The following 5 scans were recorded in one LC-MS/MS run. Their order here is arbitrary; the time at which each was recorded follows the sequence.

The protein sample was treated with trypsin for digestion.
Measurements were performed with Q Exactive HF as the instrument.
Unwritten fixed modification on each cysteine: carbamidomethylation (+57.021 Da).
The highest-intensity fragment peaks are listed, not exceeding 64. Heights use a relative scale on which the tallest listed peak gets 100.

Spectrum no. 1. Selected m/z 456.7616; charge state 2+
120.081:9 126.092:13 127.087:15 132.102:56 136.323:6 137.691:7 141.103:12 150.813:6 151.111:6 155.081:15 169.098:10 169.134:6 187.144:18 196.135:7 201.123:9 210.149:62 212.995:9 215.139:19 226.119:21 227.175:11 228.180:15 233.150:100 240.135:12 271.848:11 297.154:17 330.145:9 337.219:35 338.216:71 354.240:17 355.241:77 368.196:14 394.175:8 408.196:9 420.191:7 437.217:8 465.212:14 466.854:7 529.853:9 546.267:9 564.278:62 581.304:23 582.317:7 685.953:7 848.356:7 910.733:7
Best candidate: GPAAANVVTL (almost certain)
Assigned peaks:
127.087 → a2
132.102 → y1
141.103 → int. PA-CO
155.081 → b2
169.098 → int. PA
201.123 → int. VT
215.139 → y2-H2O
226.119 → b3
233.150 → y2
240.135 → int. PAA
297.154 → b4
368.196 → b5
465.212 → b6-NH3
564.278 → b7-NH3
581.304 → b7
Recorded at 51.8 min

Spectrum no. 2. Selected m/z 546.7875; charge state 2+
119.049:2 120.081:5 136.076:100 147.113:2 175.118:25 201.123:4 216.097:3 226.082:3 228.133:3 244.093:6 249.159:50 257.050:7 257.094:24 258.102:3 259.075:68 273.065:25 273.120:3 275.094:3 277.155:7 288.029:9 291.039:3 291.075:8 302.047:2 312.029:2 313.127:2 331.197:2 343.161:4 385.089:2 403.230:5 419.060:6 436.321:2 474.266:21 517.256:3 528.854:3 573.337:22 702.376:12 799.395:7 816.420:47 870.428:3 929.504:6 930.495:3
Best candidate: YLNEVALDR (almost certain)
Assigned peaks:
136.076 → imm. Y
175.118 → y1
216.097 → int. NE-CO
226.082 → int. NE-H2O
228.133 → int. LN
244.093 → int. NE
249.159 → a2
273.120 → y2-NH3
277.155 → b2
343.161 → int. NEV
403.230 → y3
474.266 → y4
573.337 → y5
702.376 → y6
799.395 → y7-NH3
816.420 → y7
929.504 → y8
Recorded at 41.8 min

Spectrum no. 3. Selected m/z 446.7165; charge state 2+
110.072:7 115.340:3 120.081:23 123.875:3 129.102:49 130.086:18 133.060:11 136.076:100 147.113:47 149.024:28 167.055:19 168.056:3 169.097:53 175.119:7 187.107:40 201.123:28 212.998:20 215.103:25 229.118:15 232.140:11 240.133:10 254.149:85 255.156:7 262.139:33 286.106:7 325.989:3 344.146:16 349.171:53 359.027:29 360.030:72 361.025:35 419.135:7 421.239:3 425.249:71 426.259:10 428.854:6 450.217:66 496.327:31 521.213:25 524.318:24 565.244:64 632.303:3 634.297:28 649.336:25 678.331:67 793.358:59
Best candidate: VDIDTSDK (almost certain)
Assigned peaks:
129.102 → y1-H2O
130.086 → y1-NH3
147.113 → y1
187.107 → a2
215.103 → b2
262.139 → y2
344.146 → int. DID
349.171 → y3
450.217 → y4
565.244 → y5
678.331 → y6
793.358 → y7
Recorded at 24.9 min

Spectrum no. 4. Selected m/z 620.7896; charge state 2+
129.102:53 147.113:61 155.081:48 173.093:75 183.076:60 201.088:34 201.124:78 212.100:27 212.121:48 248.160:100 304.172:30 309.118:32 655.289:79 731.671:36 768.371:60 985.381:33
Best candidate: EAGSQIEYDTK (almost certain)
Assigned peaks:
129.102 → y1-H2O
147.113 → y1
173.093 → a2
183.076 → b2-H2O
201.088 → b2
248.160 → y2
655.289 → y5
768.371 → y6
Recorded at 28.4 min

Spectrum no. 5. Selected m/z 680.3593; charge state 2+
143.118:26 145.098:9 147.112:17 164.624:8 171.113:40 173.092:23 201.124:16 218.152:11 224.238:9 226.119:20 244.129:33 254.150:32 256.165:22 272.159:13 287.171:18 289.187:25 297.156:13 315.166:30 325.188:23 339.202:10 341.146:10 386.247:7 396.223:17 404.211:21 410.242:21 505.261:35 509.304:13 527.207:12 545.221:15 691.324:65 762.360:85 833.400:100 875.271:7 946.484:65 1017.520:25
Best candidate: VATAALAAGETDAAK (almost certain)
Assigned peaks:
143.118 → a2
145.098 → int. AT-CO
147.112 → y1
171.113 → b2
173.092 → int. AT
201.124 → y2-NH3
218.152 → y2
226.119 → int. ATA-H2O
244.129 → int. ATA
254.150 → b3-H2O
256.165 → int. AAL
272.159 → b3
289.187 → y3
315.166 → int. ATAA
325.188 → b4-H2O
396.223 → b5-H2O
404.211 → y4
505.261 → y5
509.304 → b6-H2O
691.324 → y7
762.360 → y8
833.400 → y9
946.484 → y10
1017.520 → y11
Recorded at 34.2 min